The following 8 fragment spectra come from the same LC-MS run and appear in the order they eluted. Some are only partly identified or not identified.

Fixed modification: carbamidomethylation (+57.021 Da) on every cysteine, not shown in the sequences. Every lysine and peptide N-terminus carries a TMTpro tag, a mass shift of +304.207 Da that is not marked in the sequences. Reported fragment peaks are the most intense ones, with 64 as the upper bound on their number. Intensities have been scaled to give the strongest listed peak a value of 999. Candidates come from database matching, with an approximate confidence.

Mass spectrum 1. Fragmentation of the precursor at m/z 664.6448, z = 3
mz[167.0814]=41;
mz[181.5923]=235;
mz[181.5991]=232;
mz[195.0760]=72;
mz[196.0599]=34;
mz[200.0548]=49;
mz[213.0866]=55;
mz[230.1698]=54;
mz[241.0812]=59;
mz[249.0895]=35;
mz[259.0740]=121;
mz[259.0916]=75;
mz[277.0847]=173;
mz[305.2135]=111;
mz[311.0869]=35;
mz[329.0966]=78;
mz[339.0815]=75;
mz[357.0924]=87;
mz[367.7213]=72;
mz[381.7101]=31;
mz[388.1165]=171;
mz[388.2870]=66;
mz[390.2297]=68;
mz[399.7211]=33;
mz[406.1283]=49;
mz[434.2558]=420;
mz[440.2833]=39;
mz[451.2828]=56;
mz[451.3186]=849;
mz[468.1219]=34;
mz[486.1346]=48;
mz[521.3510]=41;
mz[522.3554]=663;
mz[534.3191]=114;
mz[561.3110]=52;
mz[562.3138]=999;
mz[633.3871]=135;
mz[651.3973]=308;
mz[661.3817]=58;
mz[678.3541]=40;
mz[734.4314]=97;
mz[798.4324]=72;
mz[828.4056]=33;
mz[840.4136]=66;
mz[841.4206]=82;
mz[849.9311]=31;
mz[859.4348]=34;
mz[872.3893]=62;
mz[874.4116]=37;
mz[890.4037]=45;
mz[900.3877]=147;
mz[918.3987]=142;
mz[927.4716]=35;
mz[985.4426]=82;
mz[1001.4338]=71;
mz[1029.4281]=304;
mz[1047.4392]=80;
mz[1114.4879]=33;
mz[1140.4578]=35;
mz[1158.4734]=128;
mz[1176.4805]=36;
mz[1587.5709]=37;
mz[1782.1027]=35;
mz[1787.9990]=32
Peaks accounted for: y1 +K at 451.3186 | y2 +A at 522.3554 | y3 +E at 651.3973 | y4 +M(+15.99) at 798.4324 | y4++ at 399.7211 | y5 +E at 927.4716 | b1 +E at 434.2558 | b2 +Q at 562.3138 | y3-H2O at 633.3871 | y4-CH4SO at 734.4314 | y4-CH4SO++ at 367.7213 | a2 at 534.3191 | int EE-H2O at 241.0812 | int EM(+15.99)-CO at 249.0895 | int EM(+15.99)-H2O at 259.0740 | int EE at 259.0916 | int EM(+15.99) at 277.0847 | int EEM(+15.99)-H2O at 388.1165 | int EEM(+15.99) at 406.1283 | whole tag at 305.2135
First choice: EQY(+79.97)EEEM(+15.99)EAK with an M+2 precursor
Estimated confidence: 90%
Mods: phosphorylation on Y3 and oxidation on M7
Bonds covered: 7 of 9
Observed mass: 1990.913 Da (M+2 peak)

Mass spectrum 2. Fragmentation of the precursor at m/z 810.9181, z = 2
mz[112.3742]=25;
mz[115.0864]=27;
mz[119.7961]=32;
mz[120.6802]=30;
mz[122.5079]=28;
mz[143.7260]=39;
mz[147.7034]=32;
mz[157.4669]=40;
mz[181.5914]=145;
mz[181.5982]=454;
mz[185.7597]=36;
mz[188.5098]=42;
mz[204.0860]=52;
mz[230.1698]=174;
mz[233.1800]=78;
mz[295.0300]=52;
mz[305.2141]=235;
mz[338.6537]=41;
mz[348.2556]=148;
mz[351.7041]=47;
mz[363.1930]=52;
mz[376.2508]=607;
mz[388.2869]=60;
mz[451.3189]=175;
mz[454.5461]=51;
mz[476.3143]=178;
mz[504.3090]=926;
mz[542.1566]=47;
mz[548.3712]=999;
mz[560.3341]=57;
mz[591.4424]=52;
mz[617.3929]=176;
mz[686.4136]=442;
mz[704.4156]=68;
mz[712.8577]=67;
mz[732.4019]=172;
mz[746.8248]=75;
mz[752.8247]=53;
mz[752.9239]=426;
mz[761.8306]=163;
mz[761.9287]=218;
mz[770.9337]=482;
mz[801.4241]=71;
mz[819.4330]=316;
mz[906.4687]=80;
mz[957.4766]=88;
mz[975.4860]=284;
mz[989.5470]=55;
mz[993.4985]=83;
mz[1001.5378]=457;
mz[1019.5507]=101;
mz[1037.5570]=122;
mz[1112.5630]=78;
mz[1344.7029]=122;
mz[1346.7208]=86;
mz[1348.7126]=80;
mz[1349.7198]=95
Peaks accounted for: y1 +K at 451.3189 | y2 +P at 548.3712 | b1 +A at 376.2508 | b2 +Q at 504.3090 | b4 +PM at 732.4019 | b5 +S at 819.4330 | b6 +S at 906.4687 | y3-H3PO4 at 617.3929 | y7-H3PO4 at 1019.5507 | b5-H2O at 801.4241 | b7-H3PO4 at 975.4860 | a1 at 348.2556 | a2 at 476.3143 | parent-H3PO4++ at 761.9287 | whole tag at 305.2141
First choice: AQPMSSS(+79.97)PK
Estimated confidence: 99%
Mods: phosphorylation on S7
Bonds covered: 7 of 8
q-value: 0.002
Observed mass: 1619.822 Da

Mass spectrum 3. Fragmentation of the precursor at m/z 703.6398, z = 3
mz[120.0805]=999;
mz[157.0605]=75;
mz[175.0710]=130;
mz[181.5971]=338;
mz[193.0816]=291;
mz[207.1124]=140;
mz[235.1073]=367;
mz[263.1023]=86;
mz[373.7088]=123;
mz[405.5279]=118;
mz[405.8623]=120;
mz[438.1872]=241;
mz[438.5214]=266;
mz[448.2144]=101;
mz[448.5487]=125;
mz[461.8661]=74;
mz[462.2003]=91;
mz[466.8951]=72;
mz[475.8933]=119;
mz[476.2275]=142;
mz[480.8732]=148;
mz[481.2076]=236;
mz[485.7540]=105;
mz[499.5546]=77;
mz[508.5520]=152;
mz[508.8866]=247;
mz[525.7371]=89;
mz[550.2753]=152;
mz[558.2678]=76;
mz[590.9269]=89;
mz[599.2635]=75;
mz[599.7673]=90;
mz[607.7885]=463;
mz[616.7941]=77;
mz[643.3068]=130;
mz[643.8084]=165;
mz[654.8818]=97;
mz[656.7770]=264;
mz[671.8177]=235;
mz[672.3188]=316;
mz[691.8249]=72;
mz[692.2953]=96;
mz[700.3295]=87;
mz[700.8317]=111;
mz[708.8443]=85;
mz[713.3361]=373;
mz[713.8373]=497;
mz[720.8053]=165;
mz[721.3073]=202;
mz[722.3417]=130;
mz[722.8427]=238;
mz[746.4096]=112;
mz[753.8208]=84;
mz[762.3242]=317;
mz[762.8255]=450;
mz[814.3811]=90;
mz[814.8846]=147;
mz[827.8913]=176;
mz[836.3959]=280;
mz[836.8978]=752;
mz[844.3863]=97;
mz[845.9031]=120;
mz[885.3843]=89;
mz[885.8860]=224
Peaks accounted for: y2 +SS at 193.0816 | b4 at 844.3863 | b7++ +SHE at 599.2635 | b8++ +D at 656.7770 | b9++ +A at 692.2953 | b10++ +G at 720.8053 | b13++ +TLD at 885.3843 | y2-H2O at 175.0710 | b4-H3PO4 at 746.4096 | b4-H3PO4++ at 373.7088 | b6-H3PO4++ at 485.7540 | b6-H2O++ at 525.7371 | b7-H3PO4++ at 550.2753 | b8-H3PO4++ at 607.7885 | b9-H3PO4++ at 643.3068 | b10-H3PO4++ at 671.8177 | b11-H3PO4++ at 722.3417 | b11-H2O++ at 762.3242 | b13-H3PO4++ at 836.3959 | immonium F at 120.0805 | b7++ isotope at 599.7673 | b9-H3PO4++ isotope at 643.8084 | b10-H3PO4++ isotope at 672.3188 | b10++ isotope at 721.3073 | b11-H2O++ isotope at 762.8255
First choice: RTS(+79.97)DSHEDAGTLDFSS
Estimated confidence: 55%
Next best: RT(+79.97)SDSHEDAGTLDFSS [40%]
Same sequence; the site is what is uncertain.
Observed mass: 2107.898 Da

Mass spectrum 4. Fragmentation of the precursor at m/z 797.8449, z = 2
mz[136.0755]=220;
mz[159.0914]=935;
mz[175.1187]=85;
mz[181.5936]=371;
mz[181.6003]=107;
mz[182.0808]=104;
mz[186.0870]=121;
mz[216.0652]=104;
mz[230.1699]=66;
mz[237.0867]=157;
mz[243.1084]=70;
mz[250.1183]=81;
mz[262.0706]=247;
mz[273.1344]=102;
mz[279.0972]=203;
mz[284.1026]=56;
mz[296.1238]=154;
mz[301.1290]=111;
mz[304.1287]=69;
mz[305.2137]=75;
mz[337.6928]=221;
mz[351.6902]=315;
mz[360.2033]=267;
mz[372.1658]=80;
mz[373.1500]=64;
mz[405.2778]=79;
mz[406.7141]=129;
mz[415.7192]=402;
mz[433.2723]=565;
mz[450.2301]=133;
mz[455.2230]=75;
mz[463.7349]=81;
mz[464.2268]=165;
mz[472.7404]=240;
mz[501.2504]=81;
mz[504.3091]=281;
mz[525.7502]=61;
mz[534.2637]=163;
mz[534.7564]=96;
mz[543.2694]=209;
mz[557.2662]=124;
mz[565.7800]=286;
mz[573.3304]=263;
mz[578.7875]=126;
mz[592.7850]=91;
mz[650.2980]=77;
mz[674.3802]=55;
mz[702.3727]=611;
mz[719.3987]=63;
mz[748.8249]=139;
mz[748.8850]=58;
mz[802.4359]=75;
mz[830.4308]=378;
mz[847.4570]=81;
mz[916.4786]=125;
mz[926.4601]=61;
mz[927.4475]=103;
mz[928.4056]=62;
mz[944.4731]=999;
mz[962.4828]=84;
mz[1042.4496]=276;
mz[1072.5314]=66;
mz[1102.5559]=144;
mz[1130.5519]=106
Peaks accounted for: y1 +Y at 182.0808 | y2 +N at 296.1238 | b1 +Q at 433.2723 | b2 +A at 504.3091 | b5 +S(+79.97)EQ at 928.4056 | b6 +N at 1042.4496 | y2-NH3 at 279.0972 | b3-H3PO4 at 573.3304 | b4-H3PO4 at 702.3727 | b5-H3PO4 at 830.4308 | b6-H3PO4 at 944.4731 | b7-H3PO4 at 1130.5519 | a1 at 405.2778 | int AN at 186.0870 | int QN at 243.1084 | int NW-CO at 273.1344 | int NW at 301.1290 | int NWA at 372.1658 | immonium Y at 136.0755 | immonium W at 159.0914 | whole tag at 305.2137
First choice: QAS(+79.97)EQNWANY
Estimated confidence: 99%
Mods: phosphorylation on S3
Bonds covered: 6 of 9
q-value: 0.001
Observed mass: 1593.675 Da

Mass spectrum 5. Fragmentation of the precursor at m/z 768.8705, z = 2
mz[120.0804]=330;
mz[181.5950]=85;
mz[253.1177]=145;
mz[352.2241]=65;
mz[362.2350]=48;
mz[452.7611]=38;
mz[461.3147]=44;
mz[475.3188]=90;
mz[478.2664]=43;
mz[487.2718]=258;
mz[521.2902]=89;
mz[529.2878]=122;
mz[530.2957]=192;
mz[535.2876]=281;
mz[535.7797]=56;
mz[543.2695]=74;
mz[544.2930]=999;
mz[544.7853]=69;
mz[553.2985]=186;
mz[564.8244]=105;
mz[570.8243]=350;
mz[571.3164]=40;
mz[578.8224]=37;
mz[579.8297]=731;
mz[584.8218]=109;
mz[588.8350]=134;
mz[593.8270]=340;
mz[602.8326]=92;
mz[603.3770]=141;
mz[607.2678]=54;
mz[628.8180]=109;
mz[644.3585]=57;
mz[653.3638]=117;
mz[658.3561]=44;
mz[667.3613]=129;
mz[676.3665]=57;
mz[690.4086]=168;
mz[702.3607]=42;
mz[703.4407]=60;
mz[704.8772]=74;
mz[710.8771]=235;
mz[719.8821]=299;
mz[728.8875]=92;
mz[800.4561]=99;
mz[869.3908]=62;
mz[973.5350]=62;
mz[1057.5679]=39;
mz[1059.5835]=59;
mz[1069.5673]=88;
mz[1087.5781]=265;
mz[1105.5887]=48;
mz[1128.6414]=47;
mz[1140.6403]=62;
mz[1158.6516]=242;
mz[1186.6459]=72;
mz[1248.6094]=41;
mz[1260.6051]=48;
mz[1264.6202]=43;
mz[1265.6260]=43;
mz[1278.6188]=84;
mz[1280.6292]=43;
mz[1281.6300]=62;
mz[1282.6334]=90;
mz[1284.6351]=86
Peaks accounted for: y2 +FS at 253.1177 | b1 +R at 461.3147 | b3 +IE at 703.4407 | b6++ +GGS at 452.7611 | b9 +S(+79.97)NV at 1284.6351 | b5-NH3 at 800.4561 | b7-H3PO4 at 973.5350 | b7-H3PO4++ at 487.2718 | b8-H3PO4 at 1087.5781 | b8-H3PO4++ at 544.2930 | b9-H3PO4 at 1186.6459 | b9-H3PO4++ at 593.8270 | b10-H3PO4++ at 667.3613 | parent-H3PO4++ at 719.8821 | immonium F at 120.0804
First choice: RIEGGSS(+79.97)NVFS
Estimated confidence: 85%
Next best: RIEGGS(+79.97)SNVFS [15%]
Same sequence; the site is what is uncertain.
Mods: phosphorylation on S7
Bonds covered: 4 of 10
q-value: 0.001
Observed mass: 1535.726 Da

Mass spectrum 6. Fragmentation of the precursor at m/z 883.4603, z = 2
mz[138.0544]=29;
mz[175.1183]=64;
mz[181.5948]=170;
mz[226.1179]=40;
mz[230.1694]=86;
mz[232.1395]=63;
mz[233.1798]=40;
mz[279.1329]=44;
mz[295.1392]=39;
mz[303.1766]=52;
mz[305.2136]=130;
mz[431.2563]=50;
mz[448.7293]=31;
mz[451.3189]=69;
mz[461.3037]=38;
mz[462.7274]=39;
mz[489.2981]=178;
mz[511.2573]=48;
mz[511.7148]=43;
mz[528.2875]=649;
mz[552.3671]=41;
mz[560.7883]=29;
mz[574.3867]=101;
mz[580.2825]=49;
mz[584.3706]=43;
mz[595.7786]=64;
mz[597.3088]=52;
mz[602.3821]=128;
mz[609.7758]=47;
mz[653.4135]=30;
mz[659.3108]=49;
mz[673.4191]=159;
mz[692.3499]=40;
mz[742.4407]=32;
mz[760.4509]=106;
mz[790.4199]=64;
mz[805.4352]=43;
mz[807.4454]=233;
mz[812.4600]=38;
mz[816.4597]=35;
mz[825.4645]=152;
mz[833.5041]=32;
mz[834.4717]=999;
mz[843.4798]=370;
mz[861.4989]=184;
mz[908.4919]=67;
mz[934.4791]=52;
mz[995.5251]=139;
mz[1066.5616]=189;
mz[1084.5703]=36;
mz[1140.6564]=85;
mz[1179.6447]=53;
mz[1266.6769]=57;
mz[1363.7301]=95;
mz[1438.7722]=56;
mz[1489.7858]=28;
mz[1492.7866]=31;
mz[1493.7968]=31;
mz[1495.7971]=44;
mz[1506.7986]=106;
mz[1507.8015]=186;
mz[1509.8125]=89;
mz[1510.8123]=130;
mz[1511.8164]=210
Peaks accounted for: y1 +R at 175.1183 | y2 +G at 232.1395 | y3 +A at 303.1766 | y5 +PQ at 528.2875 | b2 +PS at 489.2981 | b3 +I at 602.3821 | b4 +A at 673.4191 | b5 +S at 760.4509 | b6 +T at 861.4989 | y5-NH3 at 511.2573 | y6-H3PO4 at 597.3088 | y8-H3PO4 at 807.4454 | y9-H3PO4 at 908.4919 | y10-H3PO4 at 995.5251 | y11-H3PO4 at 1066.5616 | y12-H3PO4 at 1179.6447 | y13-H3PO4 at 1266.6769 | b3-H2O at 584.3706 | b5-H2O at 742.4407 | b6-H2O at 843.4798 | b9-H3PO4 at 1140.6564 | a2 at 461.3037 | a3 at 574.3867 | a6 at 833.5041 | parent-H3PO4++ at 834.4717 | int PQ at 226.1179 | whole tag at 305.2136
First choice: PSIASTPLS(+79.97)PQAGR
Estimated confidence: 99%
Mods: phosphorylation on S9
Bonds covered: 9 of 13
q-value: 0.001
Observed mass: 1764.906 Da

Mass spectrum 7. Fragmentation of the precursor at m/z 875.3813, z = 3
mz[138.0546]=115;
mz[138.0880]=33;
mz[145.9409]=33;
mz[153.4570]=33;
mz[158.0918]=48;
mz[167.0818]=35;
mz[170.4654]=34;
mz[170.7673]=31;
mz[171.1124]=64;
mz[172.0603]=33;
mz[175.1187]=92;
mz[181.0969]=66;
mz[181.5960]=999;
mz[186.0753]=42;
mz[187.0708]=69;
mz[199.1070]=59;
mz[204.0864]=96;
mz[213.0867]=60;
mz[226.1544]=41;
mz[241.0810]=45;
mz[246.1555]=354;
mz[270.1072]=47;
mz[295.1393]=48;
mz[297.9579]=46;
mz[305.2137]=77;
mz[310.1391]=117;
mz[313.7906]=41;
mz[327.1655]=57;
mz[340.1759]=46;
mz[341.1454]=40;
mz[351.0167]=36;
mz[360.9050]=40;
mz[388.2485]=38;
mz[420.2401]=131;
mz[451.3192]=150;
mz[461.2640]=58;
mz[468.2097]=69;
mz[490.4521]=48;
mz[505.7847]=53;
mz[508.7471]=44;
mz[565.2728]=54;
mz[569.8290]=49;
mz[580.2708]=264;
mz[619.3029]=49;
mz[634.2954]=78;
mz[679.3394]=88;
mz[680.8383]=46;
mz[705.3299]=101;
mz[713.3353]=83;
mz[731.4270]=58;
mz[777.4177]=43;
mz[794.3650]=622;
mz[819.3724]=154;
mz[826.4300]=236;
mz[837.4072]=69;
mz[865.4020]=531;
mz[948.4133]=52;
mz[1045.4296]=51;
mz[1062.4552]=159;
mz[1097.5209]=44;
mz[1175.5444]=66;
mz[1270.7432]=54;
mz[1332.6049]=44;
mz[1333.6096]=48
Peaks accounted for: y1 +R at 175.1187 | y2 +A at 246.1555 | y3++ +D at 181.0969 | y5 +FG at 565.2728 | b1 +D at 420.2401 | b2 +C at 580.2708 | b3 +V at 679.3394 | b4 +D at 794.3650 | b5 +A at 865.4020 | y1-NH3 at 158.0918 | y6-H3PO4 at 634.2954 | y7-H3PO4 at 705.3299 | y8-H3PO4 at 819.3724 | y9-H3PO4 at 948.4133 | y10-H3PO4 at 1062.4552 | y11-H3PO4 at 1175.5444 | y13-H3PO4 at 1333.6096 | b10-H2O at 1332.6049 | a5 at 837.4072 | int PT-CO at 171.1124 | int DA at 187.0708 | int PT at 199.1070 | whole tag at 305.2137
First choice: DCVDAPTEGTLNENAS(+79.97)FGDAR with an M+1 precursor
Estimated confidence: 99%
Mods: phosphorylation on S16
Bonds covered: 9 of 20
Observed mass: 2623.122 Da (M+1 peak)

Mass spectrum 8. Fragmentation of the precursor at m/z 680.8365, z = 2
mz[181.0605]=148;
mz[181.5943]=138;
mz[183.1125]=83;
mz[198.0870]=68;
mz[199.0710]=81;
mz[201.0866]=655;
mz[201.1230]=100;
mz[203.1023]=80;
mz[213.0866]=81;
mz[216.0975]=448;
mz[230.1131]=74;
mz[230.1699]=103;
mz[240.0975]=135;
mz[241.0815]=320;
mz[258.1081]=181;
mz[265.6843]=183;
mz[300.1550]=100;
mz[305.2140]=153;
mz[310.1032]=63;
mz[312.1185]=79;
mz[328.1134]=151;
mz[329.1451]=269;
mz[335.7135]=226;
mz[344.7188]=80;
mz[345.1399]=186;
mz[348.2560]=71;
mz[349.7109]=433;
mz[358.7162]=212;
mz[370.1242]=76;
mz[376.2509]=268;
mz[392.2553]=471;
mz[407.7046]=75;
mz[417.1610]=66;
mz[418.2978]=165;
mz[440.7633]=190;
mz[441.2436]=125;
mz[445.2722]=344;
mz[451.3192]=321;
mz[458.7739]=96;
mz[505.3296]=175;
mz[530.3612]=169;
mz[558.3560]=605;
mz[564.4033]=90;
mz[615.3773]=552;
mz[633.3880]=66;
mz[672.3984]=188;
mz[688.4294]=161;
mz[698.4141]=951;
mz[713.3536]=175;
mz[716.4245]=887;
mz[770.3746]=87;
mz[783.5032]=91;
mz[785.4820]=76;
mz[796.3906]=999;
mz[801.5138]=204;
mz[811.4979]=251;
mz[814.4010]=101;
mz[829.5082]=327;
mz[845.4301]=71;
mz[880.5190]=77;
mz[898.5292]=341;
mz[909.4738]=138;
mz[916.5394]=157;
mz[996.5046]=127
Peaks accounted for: b1 +A at 376.2509 | b4 +S(+79.97)LG at 713.3536 | b5 +T at 814.4010 | y2-H2O at 201.0866 | y3-H2O at 329.1451 | y4-NH3 at 417.1610 | b2-H3PO4 at 445.2722 | b3-H3PO4 at 558.3560 | b4-H3PO4 at 615.3773 | b5-H3PO4 at 716.4245 | b5-H2O at 796.3906 | b6-H3PO4 at 829.5082 | b6-H2O at 909.4738 | b7-H3PO4 at 916.5394 | b7-H2O at 996.5046 | a1 at 348.2560 | int LS-H2O at 183.1125 | int SQ-H2O at 198.0870 | int LS at 201.1230 | int SQ at 216.0975 | int QE-CO at 230.1131 | int QE-H2O at 240.0975 | int QE at 258.1081 | int SQE at 345.1399 | whole tag at 305.2140
First choice: AS(+79.97)LGTLSQEA
Estimated confidence: 99%
Mods: phosphorylation on S2
Bonds covered: 3 of 9
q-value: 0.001
Observed mass: 1359.658 Da

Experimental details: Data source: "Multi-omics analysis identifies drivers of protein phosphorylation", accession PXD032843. The sample originates from Mus musculus. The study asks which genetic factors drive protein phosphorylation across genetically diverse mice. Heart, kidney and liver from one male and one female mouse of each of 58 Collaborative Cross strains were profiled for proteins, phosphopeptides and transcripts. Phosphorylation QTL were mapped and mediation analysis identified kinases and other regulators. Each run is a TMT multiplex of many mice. Experimental condition: strain: Collaborative Cross strains (mixed in multiplex); material: heart; treatment: fasted 6 hours; extract: Fe-NTA phosphopeptide enrichment; multiplexed samples: male and female mice of 58 Collaborative Cross strains plus pooled reference. The enzyme used for digestion was trypsin. The spectra were recorded with HCD fragmentation.